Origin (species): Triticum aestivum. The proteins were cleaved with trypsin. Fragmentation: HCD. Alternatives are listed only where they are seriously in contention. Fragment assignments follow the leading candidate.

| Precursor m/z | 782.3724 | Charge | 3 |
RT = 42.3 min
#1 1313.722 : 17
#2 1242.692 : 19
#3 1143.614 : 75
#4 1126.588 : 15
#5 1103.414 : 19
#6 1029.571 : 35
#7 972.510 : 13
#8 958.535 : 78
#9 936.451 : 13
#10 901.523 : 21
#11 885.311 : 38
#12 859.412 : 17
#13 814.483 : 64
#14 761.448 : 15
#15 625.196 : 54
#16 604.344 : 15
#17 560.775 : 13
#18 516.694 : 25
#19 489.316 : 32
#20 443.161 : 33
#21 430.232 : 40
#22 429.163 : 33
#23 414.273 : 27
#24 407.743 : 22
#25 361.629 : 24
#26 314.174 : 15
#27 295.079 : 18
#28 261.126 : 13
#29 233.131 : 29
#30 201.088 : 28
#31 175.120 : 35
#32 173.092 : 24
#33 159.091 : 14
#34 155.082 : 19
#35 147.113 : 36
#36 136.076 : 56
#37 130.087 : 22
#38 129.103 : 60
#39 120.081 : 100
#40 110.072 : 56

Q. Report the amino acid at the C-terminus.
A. R (arginine).

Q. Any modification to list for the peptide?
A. Yes, specifically oxidation on M1 and oxidation on M2.

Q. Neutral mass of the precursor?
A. Computed: 2344.095 Da. Method: (m/z − 1.00728) × 3.

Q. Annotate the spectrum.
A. 175.120 (y1 +R), 489.316 (y4 +VSK), 604.344 (y5 +D), 814.483 (y7 +PL), 407.743 (y7++), 958.535 (y9 +GS), 1029.571 (y10 +A), 1143.614 (y11 +N), 1242.692 (y12 +V), 1313.722 (y13 +A), 295.079 (b2 +M[Oxidation]M[Oxidation]), 625.196 (b5 +ESN), 885.311 (b7 +PY), 1103.414 (b9 +FA), 1126.588 (y11-NH3), 233.131 (internal PY-CO), 261.126 (internal PY), 430.232 (internal DVSK), 120.081 (imm(F)), 136.076 (imm(Y))

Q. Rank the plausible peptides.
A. M[Oxidation]M[Oxidation]ESNPYFAVNAGSPLDVSKR
Posterior probability: 90%

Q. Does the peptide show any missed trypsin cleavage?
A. The sequence shows 1: after K20.

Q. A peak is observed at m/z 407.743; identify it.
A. Assignment for m/z 407.743: y7++, i.e. the last 7 residues (PLDVSKR), charge 2+.

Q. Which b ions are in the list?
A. b2, b5, b7 and b9.

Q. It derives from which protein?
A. RRM domain-containing protein (CFC21_086224, A0A9R1IE17), residues 26 to 46 (shared; other genes: 2).